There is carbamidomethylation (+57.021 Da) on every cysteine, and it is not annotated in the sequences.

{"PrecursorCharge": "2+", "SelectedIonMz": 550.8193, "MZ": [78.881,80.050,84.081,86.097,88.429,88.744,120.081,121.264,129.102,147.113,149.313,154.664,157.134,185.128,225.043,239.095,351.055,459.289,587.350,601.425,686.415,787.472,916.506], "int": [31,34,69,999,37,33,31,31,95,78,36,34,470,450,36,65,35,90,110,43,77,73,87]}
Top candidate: LAETVQGALAK - firm, 99%
Formula: C48H85N13O16; Intensity explained: 85%; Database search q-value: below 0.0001; Protein match: Glucose/ribitol dehydrogenase family protein (sdr-1, A0A060HH82); Residues: 278-288; Protein's organism: Nitrososphaera viennensis; Precursor neutral mass: 1099.624 Da
Annotation:
147.11  y1
459.29  y5
587.35  y6
686.42  y7
787.47  y8
916.51  y9
185.13  b2
129.10  y1-H2O
157.13  a2
84.08  imm. K-NH3
86.10  imm. L/I

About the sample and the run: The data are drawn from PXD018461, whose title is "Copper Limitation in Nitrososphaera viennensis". Biological source: Nitrososphaera viennensis EN76. Sample conditions: strain: EN76; material: cells; treatment: copper limitation (TETA chelator); time: 13 days; extract: TRIzol protein extract. Protease for the digest: trypsin. These spectra were measured on Q Exactive Plus. Multiply charged fragments may be listed at their singly charged m/z, since the data were charge-deconvoluted.